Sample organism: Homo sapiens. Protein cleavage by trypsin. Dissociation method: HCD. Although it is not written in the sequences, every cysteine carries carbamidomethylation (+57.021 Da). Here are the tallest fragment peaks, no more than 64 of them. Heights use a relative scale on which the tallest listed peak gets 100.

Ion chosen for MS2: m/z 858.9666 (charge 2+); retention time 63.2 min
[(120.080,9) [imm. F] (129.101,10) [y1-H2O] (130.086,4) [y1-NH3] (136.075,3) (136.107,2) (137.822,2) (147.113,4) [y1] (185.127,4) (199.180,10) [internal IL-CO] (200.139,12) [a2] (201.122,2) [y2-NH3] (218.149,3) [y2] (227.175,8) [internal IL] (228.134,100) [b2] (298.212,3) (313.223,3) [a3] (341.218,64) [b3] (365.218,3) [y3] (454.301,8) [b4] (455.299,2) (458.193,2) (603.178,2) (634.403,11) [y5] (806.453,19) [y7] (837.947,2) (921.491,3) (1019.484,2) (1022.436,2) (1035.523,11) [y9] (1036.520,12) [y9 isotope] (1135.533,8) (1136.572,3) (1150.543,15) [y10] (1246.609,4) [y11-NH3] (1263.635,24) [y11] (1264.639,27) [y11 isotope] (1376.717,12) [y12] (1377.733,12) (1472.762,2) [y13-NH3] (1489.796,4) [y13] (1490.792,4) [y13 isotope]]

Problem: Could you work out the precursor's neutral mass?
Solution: Evaluating 2 × (m/z − 1.00728) gives 1715.919 Da.

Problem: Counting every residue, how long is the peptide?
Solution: Its length is 15 residues.

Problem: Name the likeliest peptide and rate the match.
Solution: [Carbamyl]-AILILDNDGDRLFAK - very high, 99%

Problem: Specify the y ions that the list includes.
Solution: y1, y2, y3, y5, y7, y9, y10, y11, y12 and y13.

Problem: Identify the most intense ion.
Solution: It is b2 at m/z 228.134: the first 2 residues (AI), charge 1+.